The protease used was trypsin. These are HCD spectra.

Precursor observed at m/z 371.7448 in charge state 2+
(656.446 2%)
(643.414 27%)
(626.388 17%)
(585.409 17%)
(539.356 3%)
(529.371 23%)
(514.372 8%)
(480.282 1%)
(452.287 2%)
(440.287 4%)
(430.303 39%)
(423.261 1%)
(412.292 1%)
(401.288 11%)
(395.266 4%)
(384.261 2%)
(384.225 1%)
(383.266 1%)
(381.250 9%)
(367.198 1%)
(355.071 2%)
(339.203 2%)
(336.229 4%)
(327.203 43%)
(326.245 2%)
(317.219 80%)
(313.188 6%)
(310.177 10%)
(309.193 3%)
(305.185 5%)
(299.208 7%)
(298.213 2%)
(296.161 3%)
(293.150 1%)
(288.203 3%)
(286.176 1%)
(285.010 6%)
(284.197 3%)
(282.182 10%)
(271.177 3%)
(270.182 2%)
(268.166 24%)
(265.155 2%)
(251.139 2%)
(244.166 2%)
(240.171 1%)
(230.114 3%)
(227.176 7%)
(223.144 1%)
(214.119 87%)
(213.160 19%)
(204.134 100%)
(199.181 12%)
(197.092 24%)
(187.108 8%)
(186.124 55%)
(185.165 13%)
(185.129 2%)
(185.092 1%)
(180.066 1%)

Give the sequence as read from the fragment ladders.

Taking the precursor at m/z 371.7448 with its charge of 2+, we get a neutral mass of 741.475 Da.

Reading the y ions from the C-terminus, with water plus a proton (19.018) as the start:
y2 204.134: +185.116 = a gap that fits G + K (order open)
y3 317.219: +113.085 = L/I
y4 430.303: +113.084 = L/I
y5 529.371: +99.068 = V
y6 643.414: +114.043 = N
Mass difference, last y ion to MH+: 99.07 = V

b ladder, starting at 1.007 for a proton, read from the N-terminus:
b2 214.119: +213.112 = a gap that fits G + R, or N + V (order open)
b3 313.188: +99.069 = V
b5 539.356: +226.168 = maybe L/I + L/I
From: last b ion; to: whole peptide (MH+ - H2O); difference: 185.12 = a gap that fits G + K (order open)

Sequence with mass gaps: VNVLL[185.116 Da]. Each L may be isoleucine.

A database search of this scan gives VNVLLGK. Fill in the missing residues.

185.116: GK, 185.116 by calculation
Its calculated mass is 741.475 Da, and the precursor gives 741.475.

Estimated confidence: 99%
Peaks accounted for:
204.134	y2
317.219	y3
430.303	y4
529.371	y5
643.414	y6
214.119	b2
313.188	b3
539.356	b5
187.108	y2-NH3
299.208	y3-H2O
412.292	y4-H2O
626.388	y6-NH3
197.092	b2-NH3
296.161	b3-NH3
186.124	a2
185.165	internal VL-CO
199.181	internal LL-CO
213.160	internal VL
227.176	internal LL
284.197	internal LLG
326.245	internal VLL
327.203	internal NVL
383.266	internal VLLG
440.287	internal NVLL